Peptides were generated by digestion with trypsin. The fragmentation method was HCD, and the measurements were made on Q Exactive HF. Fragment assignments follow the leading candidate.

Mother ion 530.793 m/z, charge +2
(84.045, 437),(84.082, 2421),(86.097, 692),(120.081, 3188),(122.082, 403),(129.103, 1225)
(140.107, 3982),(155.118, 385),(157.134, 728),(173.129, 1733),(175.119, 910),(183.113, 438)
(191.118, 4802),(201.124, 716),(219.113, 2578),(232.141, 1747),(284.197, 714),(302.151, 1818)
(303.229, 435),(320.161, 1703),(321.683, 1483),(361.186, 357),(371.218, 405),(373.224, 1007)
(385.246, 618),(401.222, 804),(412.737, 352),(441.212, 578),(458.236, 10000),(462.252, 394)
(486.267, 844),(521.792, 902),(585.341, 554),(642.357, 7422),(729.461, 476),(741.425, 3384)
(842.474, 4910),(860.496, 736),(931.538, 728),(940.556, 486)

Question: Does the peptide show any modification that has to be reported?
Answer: Yes, modified as follows: propionylation on K5.

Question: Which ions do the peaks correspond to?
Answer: y1 +R (175.119), y2 +G (232.141), y3 +E (361.186), y4 +P (458.236), y5 +K(prop) (642.357), y5^2 (321.683), y6 +V (741.425), y6^2 (371.218), y7 +T (842.474), b2 +AF (219.113), b3 +T (320.161), y4-NH3 (441.212), y7-H2O^2 (412.737), y8-H2O^2 (486.267), b3-H2O (302.151), b4-H2O (401.222), b5-H2O (585.341), a2 (191.118), p-H2O^2 (521.792), int(TV-CO) (173.129), int(TV-H2O) (183.113), int(TV) (201.124), int(VK(prop)) (284.197), int(TVK(prop)) (385.246), immonium E-H2O (84.045), immonium F (120.081)

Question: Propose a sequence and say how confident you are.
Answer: AFTVK(prop)PEGR
Match confidence: 90%

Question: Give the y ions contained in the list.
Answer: y1, y2, y3, y4, y5, y6 and y7.

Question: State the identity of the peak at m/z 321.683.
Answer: At m/z 321.683: y5^2, corresponding to the last 5 residues (KPEGR), charge 2+.